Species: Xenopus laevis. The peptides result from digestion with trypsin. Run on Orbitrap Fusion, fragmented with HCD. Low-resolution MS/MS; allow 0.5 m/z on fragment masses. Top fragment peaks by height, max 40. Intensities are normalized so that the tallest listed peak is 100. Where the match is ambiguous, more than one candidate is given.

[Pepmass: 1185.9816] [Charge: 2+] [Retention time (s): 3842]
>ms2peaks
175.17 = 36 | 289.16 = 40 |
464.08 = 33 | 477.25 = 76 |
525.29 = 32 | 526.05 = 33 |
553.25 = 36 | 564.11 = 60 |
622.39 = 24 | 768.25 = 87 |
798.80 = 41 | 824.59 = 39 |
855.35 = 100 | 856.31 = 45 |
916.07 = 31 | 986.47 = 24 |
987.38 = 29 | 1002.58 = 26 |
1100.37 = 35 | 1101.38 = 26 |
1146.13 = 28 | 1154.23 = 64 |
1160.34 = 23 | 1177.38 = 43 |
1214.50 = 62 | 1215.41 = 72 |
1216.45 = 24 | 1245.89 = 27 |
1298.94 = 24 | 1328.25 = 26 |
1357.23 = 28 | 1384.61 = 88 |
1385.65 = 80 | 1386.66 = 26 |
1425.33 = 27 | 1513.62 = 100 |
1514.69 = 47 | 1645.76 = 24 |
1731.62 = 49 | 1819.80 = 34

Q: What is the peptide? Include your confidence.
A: MGGSGYSSMEGINNMSGFSGMNR (99%)

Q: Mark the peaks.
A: y1 = 175.17; y2 = 289.16; y4 = 477.25; b6 = 553.25; y5 = 564.11; b7-H2O = 622.39; y7 = 768.25; y8 = 855.35; y8 13C = 856.31; y9 = 986.47; b10 = 987.38; y10 = 1100.37; y10 13C = 1101.38; precursor-H2O^2 = 1177.38; y11 = 1214.50; y13 = 1384.61; y13 13C = 1385.65; y14 = 1513.62; y14 13C = 1514.69; y16 = 1731.62

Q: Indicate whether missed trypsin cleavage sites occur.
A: Count: 0.

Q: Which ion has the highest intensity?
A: Ion y14 is the peak at m/z 1513.62: the last 14 residues (EGINNMSGFSGMNR), charge 1+.

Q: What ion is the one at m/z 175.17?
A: The identity of the m/z 175.17 peak is y1: the last residue (R), charge 1+.